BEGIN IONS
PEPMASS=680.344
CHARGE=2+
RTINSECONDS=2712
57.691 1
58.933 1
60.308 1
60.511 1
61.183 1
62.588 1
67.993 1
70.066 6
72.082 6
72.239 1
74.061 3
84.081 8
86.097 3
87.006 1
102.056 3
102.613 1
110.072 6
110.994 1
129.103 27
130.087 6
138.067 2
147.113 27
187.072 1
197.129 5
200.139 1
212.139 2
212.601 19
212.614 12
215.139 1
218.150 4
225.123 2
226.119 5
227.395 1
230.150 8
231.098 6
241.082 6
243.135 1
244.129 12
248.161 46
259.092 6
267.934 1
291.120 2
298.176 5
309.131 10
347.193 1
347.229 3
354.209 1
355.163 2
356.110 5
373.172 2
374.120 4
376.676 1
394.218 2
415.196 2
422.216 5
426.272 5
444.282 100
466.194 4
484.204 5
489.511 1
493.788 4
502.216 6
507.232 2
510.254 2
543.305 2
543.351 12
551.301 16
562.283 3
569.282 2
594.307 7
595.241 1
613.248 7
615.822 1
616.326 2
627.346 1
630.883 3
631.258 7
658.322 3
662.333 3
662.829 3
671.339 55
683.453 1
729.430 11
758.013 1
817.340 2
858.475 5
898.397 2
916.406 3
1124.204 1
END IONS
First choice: EEDKEWVPVTK, high
Calculated mass: 1358.6718 Da
Matched intensity: 76%
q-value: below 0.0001
From protein: Small ribosomal subunit protein uS5 (CNAG_06605, J9VW40)
Position in protein: 29-39
Organism: Cryptococcus neoformans
Fragment matches:
- 70.07: P immonium
- 72.08: V immonium
- 74.06: T immonium
- 84.08: K-NH3 immonium
- 102.06: a(1)+
- 129.10: y(1)-H2O+
- 130.09: y(1)-NH3+
- 147.11: y(1)+
- 197.13: int VP
- 230.15: y(2)-H2O+
- 231.10: a(2)+
- 241.08: b(2)-H2O+
- 244.13: int DK
- 248.16: y(2)+
- 259.09: b(2)+
- 298.18: int PVT
- 347.23: y(3)+
- 355.16: int EDK-H2O
- 356.11: b(3)-H2O+
- 373.17: int EDK
- 374.12: b(3)+
- 415.20: int EWV
- 426.27: y(4)-H2O+
- 444.28: y(4)+
- 484.20: b(4)-H2O+
- 493.79: y(8)++
- 502.22: b(4)+
- 507.23: b(8)++
- 543.35: y(5)+
- 551.30: y(9)++
- 613.25: b(5)-H2O+
- 615.82: y(10)++
- 616.33: y(10)++ isotope
- 631.26: b(5)+
- 671.34: precursor-H2O++
- 729.43: y(6)+
- 817.34: b(6)+
- 858.48: y(7)+
- 898.40: b(7)-H2O+
- 916.41: b(7)+

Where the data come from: organism=Cryptococcus neoformans VNI. Conditions of this sample: strain: clinical isolate 2807 (VNI); material: cytoplasmic protein extract of yeast cells; medium: minimal medium. Protease for the digest: trypsin. Spectra were acquired on Q Exactive HF.